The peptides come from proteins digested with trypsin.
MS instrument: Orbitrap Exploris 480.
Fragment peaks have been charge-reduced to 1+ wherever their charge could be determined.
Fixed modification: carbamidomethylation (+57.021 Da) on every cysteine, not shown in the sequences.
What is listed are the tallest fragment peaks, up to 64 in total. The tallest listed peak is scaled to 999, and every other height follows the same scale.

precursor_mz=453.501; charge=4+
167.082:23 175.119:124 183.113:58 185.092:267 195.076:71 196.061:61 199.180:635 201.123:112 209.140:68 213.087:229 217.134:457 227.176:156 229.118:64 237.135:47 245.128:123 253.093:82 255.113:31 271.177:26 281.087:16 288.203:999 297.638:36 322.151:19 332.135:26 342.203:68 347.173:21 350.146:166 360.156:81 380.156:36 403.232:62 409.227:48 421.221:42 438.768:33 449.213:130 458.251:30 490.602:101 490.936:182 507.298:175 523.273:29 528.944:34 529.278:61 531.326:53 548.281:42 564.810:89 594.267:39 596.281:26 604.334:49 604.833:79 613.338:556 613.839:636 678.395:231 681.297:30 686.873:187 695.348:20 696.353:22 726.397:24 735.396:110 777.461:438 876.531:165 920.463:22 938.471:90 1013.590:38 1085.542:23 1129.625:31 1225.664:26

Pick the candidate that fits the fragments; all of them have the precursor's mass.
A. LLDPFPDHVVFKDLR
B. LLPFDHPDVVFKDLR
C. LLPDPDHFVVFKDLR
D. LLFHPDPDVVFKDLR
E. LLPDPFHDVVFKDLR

Answer: A

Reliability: confident
Fragment annotation: 175.12: y1 | 185.09: internal DP-CO | 199.18: a2 | 201.12: internal LD-CO | 209.14: internal HV-CO | 213.09: internal DP | 217.13: internal PF-CO | 227.18: b2 | 229.12: internal LD | 237.14: internal HV | 245.13: internal PF | 253.09: internal DH | 271.18: y2-NH3 | 288.20: y2 | 342.20: b3 | 350.15: internal PDH | 360.16: internal DPF | 403.23: y3 | 409.23: y10+++ | 438.77: y7++ | 449.21: internal PDHV | 458.25: y11+++ | 490.60: y12+++ | 507.30: y8++ | 528.94: y13+++ | 529.28: y13+++ iso1 | 531.33: y4 | 548.28: internal PDHVV | 564.81: y9++ | 594.27: internal PFPDH | 604.33: y10-H2O++ | 613.34: y10++ | 613.84: y10++ iso1 | 678.40: y5 | 686.87: y11++ | 695.35: internal PDHVVF | 726.40: y12-H2O++ | 735.40: y12++ | 777.46: y6 | 876.53: y7 | 1013.59: y8 | 1225.66: y10